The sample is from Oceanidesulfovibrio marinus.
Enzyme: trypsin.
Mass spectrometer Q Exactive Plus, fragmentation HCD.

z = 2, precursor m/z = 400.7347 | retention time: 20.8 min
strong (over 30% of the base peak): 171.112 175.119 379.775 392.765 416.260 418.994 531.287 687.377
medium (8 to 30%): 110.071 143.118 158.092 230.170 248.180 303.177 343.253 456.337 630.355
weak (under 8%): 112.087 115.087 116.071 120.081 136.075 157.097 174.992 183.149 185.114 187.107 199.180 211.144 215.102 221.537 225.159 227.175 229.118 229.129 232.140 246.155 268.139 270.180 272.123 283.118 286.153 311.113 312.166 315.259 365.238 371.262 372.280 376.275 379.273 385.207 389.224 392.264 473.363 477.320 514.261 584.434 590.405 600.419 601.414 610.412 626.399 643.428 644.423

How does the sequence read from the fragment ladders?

Taking the precursor at m/z 400.7347 with its charge of 2+, we get a neutral mass of 799.455 Da.

y-ion ladder, read starting at the C-terminus, from H2O plus a proton (19.018):
y1 175.119: +156.101 = R
y2 246.155: +71.036 = A
y3 303.177: +57.022 = G
y4 416.260: +113.083 = L/I
y5 531.287: +115.027 = D
y6 630.355: +99.068 = V
y7 687.377: +57.022 = G
Interval from the last y ion to the full peptide (MH+): 113.09 = L/I

b series (read from the N-terminus; start 1.007, a proton):
b2 171.112: +170.105 = a gap that may be A + V, or G + L/I (this step gives no order)
b3 270.180: +99.068 = V
b4 385.207: +115.027 = D

Matched to LGVDLGAR, 799.455 Da calc. Telling L from I takes more than these masses.

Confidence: 0.99
Explained peaks:
ion	m/z
y1	175.119
y2	246.155
y3	303.177
y4	416.260
y5	531.287
y6	630.355
y7	687.377
b2	171.112
b3	270.180
b4	385.207
y1-NH3	158.092
y2-NH3	229.129
y3-NH3	286.153
y5-NH3	514.261
a2	143.118
int. GV	157.097
int. VD-CO	187.107
int. VD	215.102
int. DL	229.118
int. GVD	272.123
immonium R-NH3	112.087